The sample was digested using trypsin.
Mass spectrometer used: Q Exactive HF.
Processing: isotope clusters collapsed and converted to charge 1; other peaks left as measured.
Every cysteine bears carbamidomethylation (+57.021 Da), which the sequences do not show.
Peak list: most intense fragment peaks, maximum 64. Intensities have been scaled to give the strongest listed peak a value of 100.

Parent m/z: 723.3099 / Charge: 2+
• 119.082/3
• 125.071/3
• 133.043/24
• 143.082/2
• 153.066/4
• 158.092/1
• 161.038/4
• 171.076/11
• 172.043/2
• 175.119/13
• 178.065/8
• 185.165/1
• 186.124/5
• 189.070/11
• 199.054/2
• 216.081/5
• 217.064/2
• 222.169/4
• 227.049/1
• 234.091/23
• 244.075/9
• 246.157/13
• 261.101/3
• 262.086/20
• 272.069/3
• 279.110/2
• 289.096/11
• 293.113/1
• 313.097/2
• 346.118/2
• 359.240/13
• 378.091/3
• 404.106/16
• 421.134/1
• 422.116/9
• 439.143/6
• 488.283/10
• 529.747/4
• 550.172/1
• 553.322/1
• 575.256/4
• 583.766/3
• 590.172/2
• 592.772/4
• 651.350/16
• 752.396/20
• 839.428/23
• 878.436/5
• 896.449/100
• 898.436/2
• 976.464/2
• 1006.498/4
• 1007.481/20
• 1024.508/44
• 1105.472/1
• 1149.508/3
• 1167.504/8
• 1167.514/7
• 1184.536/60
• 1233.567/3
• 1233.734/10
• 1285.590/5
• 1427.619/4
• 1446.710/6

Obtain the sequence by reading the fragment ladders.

Precursor m/z 723.3099 at 2+ works out to 1444.605 Da neutral mass.

y ladder as read from the C-terminus, with water plus a proton (19.018) as the base:
y1 175.119: +156.101 = R
y2 246.157: +71.038 = A
y3 359.240: +113.083 = L/I
y4 488.283: +129.043 = E
y5 651.350: +163.067 = Y
y6 752.396: +101.046 = T
y7 839.428: +87.032 = S
y8 896.449: +57.021 = G
y9 1024.508: +128.059 = Q
y10 1184.536: +160.028 = C(+57.02)
y11 1285.590: +101.054 = T
MH+ minus the last y ion: 160.02 = C(+57.02)

b series, N-terminal end first, starting from the mass of a proton (1.007):
b2 262.086: +261.079 = a gap consistent with C(+57.02) + T, or M(+15.99) + N
b3 422.116: +160.030 = C(+57.02)
b4 550.172: +128.056 = Q

The match is CTCQGSTYEIAR (calculated mass 1444.607 Da). The mass differences alone cannot distinguish L from I.

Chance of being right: 99%
Annotated peaks:
y8: 896.449
y10: 1184.536
y9: 1024.508
a1: 133.043
a2: 234.091
y7: 839.428
b2: 262.086
y6: 752.396
y9-NH3: 1007.481
b3-H2O: 404.106
y5: 651.350
y1: 175.119
y3: 359.240
y2: 246.157
int. CQ: 289.096
y4: 488.283
b2-H2O: 244.075
b3: 422.116
y10-NH3: 1167.514
y11: 1285.590
y8-H2O: 878.436
y10++: 592.772
y9-H2O: 1006.498
int. CQ-CO: 261.101
y10-H2O++: 583.766
int. CQG: 346.118
b5-NH3: 590.172
y1-NH3: 158.092
b4: 550.172
int. YE: 293.113